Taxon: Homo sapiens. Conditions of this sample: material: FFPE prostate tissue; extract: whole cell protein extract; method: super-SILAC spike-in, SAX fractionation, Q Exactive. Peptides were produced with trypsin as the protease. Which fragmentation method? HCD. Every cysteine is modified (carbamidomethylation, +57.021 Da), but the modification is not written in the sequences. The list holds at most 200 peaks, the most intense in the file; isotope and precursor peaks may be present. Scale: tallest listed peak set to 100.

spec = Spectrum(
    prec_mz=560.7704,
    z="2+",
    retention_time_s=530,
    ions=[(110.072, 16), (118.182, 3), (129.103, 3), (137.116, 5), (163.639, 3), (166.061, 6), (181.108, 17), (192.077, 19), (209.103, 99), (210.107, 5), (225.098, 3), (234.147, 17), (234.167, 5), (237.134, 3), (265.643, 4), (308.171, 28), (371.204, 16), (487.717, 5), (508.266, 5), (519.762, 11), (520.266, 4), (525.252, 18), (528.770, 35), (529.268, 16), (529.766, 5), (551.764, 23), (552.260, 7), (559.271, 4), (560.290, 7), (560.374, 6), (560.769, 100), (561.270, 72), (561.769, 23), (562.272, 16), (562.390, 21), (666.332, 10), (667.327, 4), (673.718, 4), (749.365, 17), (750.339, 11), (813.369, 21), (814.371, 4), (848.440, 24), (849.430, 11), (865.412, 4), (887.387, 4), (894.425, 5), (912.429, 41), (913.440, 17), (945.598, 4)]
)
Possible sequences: {"AHVM[Oxidation]ASHHSK": "confident"}
Mods: oxidation on M4
Molecular formula: C46H73N17O14S
Calculated mass: 1119.5244 Da
Explained intensity: 84%
Protein: Melanophilin (MLPH, Q9BV36)
Residues: 321-330
Peak identities: p^2 560.769, b2 209.103, p^2 13C 561.270, y8 912.429, p-CH4SO^2 528.770, b3 308.171, y8-CH4SO 848.440, p^2 13C2 561.769, p-H2O^2 551.764, y7 813.369, y9^2 525.252, y7-CH4SO 749.365, y2 234.147, y8 13C 913.440, a2 181.108, p-CH4SO^2 13C 529.268, y3 371.204, imm H 110.072, p^2 13C3 562.272, b7 750.339, y6 666.332, b2 13C 210.107, p-CH4SO^2 13C2 529.766, b9^2 487.717, y4 508.266, y8-H2O 894.425, y7 13C 814.371, b8 887.387, y1-H2O 129.103, SH internal 225.098, HV internal 237.134